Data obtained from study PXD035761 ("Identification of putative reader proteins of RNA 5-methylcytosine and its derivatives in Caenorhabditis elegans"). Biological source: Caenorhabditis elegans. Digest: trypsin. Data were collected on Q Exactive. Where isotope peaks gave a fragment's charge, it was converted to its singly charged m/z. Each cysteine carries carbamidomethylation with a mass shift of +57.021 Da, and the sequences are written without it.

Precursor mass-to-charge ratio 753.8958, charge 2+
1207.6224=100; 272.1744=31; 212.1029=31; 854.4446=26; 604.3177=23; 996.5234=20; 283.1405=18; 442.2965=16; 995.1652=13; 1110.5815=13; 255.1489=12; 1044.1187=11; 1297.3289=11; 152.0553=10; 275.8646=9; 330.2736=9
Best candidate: WLPNAAFLQSFGR
Match confidence: good, 90%
Other contenders: nothing close
Intensity explained: 74%
Bond coverage: 4 of 12
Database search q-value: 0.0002
Protein: Mediator of RNA polymerase II transcription subunit 12 (dpy-22, Q20497)
Position in protein: 907-919
Protein's organism: Caenorhabditis elegans
Peak annotations:
y11	1207.6224
a2	272.1744
int PN	212.1029
y7	854.4446
y11++	604.3177
y9	996.5234
int PNA	283.1405
y10	1110.5815